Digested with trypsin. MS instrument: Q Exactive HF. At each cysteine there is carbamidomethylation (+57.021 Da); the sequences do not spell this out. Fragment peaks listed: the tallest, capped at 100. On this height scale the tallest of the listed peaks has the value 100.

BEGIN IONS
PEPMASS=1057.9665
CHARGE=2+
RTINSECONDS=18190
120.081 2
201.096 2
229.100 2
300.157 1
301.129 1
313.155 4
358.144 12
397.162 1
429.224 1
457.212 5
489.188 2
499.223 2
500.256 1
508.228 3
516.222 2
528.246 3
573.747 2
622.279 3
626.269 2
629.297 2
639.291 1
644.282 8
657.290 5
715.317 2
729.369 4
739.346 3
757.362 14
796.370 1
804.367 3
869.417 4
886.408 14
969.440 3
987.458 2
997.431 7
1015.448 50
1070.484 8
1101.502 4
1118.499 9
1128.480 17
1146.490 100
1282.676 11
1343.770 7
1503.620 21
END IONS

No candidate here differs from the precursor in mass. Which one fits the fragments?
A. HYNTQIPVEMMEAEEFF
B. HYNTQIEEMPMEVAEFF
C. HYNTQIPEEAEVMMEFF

B

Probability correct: 0.99
Matched peaks:
* 1146.49 = b9
* 1015.45 = b8
* 1503.62 = b12
* 1128.48 = b9-18
* 886.41 = b7
* 757.36 = b6
* 358.14 = internal EMP
* 1118.50 = a9
* 644.28 = b5
* 997.43 = b8-18
* 657.29 = internal PMEVAE
* 457.21 = internal PMEV
* 729.37 = a6
* 313.16 = y2
* 528.25 = internal PMEVA
* 622.28 = b10(2+)
* 508.23 = b8(2+)
* 969.44 = y8
* 739.35 = b6-18
* 626.27 = b5-18
* 499.22 = b8-18(2+)
* 229.10 = internal MP
* 987.46 = a8
* 120.08 = imm. F
* 573.75 = b9(2+)
* 516.22 = b4
* 300.16 = internal EVA
* 301.13 = b2
* 397.16 = b3-18